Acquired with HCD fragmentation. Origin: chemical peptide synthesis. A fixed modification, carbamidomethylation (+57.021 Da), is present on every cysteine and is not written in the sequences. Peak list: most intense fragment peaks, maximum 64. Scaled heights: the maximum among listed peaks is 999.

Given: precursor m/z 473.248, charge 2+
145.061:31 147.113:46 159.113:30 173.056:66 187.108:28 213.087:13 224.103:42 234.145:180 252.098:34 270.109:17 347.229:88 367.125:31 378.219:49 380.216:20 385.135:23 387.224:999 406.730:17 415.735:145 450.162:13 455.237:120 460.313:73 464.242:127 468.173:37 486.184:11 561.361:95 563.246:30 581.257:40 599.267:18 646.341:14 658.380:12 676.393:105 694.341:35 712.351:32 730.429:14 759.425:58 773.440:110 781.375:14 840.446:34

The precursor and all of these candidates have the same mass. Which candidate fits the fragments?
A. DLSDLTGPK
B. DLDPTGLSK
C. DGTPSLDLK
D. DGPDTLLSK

Pick D, DGPDTLLSK. b and y ions that find a matching peak: 2 for A, 6 for B, 5 for C and 15 for D.

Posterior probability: 0.99
Fragment ions:
mz,ion
147.113,y1
234.145,y2
347.229,y3
460.313,y4
561.361,y5
676.393,y6
773.440,y7
387.224,y7++
415.735,y8++
173.056,b2
270.109,b3
385.135,b4
486.184,b5
599.267,b6
712.351,b7
658.380,y6-H2O
378.219,y7-H2O++
406.730,y8-H2O++
252.098,b3-H2O
367.125,b4-H2O
468.173,b5-H2O
581.257,b6-H2O
694.341,b7-H2O
781.375,b8-H2O
145.061,a2
464.242,prec-H2O++
213.087,int. PD